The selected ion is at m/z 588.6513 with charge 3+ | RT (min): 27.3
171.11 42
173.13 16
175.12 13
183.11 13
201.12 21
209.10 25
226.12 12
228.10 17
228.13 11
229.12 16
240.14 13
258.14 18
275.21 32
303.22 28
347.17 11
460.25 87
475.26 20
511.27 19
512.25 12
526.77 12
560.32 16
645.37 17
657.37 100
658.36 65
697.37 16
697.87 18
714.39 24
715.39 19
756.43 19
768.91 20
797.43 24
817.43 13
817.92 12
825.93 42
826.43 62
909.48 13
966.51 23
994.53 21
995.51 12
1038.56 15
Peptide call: IGSLD[Carbamidomethyl]NITHVPGGGNKK
Posterior probability: 65%
Other contenders: IGSLDNITH[Carbamidomethyl]VPGGGNKK [10%]
These differ only in where the modification sits.
Identified fragments (top candidate): 657.37 y7 | 826.43 y16(2+) isotope | 825.93 y16(2+) | 171.11 b2 | 275.21 y2 | 797.43 y15(2+) | 994.53 y10 | 756.43 y8 | 697.87 y13(2+) isotope | 258.14 b3 | 697.37 y13(2+) | 560.32 y6 | 240.14 b3-H2O | 817.43 y16-NH3(2+)

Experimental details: The sample was taken from Homo sapiens. Recorded for this sample: treatment: GSK3 beta kinase. Digestion enzyme: trypsin. Instrument: Orbitrap Exploris 480, HCD.